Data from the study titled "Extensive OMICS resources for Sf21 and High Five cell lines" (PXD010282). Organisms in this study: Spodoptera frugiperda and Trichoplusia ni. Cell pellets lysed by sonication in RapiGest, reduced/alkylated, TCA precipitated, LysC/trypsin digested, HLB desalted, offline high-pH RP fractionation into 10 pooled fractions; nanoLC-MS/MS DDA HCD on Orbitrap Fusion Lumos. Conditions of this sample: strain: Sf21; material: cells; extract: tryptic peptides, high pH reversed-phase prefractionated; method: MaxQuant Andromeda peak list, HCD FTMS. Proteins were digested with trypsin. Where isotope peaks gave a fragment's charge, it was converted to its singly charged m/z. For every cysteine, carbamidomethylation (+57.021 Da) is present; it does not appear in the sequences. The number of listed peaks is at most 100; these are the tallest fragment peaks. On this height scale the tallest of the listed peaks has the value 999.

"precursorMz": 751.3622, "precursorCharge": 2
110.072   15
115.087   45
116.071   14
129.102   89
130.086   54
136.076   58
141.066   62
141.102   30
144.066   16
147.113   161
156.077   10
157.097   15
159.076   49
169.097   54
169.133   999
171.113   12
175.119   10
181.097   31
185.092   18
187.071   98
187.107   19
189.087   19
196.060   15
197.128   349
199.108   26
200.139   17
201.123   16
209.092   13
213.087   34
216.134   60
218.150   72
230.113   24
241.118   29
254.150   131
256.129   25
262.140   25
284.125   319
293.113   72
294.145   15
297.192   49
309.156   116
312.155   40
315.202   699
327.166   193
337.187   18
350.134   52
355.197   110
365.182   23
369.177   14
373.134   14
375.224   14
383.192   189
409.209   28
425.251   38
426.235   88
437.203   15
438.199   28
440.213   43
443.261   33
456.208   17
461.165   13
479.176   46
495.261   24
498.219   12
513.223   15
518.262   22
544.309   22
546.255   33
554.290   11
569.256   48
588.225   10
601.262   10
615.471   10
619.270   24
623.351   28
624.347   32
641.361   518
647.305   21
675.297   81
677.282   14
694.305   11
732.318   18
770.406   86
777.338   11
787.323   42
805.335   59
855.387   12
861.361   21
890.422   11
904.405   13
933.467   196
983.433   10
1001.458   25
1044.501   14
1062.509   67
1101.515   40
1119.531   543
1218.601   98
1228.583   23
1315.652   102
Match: ADPVGEYEPTQPAK (confidence 99%)
Intensity explained: 87%; Bond coverage: 12 of 13; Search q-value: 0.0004; Measured neutral mass: 1500.710 Da; Residues whose order the peaks leave open: A1-D2
Peak labels:
  129.102 y1-H2O
  130.086 y1-NH3
  136.076 Y immonium
  141.102 internal PA-CO
  147.113 y1
  157.097 internal VG
  159.076 a2
  169.097 internal PA
  169.133 internal PV-CO
  171.113 internal PT-CO
  181.097 internal PT-H2O
  185.092 internal DP-CO
  187.071 b2
  197.128 internal PV
  199.108 internal PT
  200.139 y2-H2O
  201.123 y2-NH3
  213.087 internal DP
  218.150 y2
  230.113 internal TQ
  254.150 internal PVG
  256.129 a3
  284.125 b3
  293.113 internal EY
  297.192 y3-H2O
  309.156 internal PTQ-H2O
  312.155 internal DPV
  315.202 y3
  327.166 internal PTQ
  350.134 internal GEY
  355.197 a4
  365.182 b4-H2O
  369.177 internal DPVG
  383.192 b4
  425.251 y4-H2O
  426.235 y4-NH3
  440.213 b5
  443.261 y4
  456.208 internal EPTQ
  479.176 internal GEYE
  544.309 y5
  546.255 internal PVGEY
  569.256 b6
  623.351 y6-H2O
  641.361 y6
  675.297 internal PVGEYE
  732.318 b7
  770.406 y7
  861.361 b8
  933.467 y8
  1044.501 y9-H2O
  1062.509 y9
  1101.515 y10-H2O
  1119.531 y10
  1218.601 y11
  1315.652 y12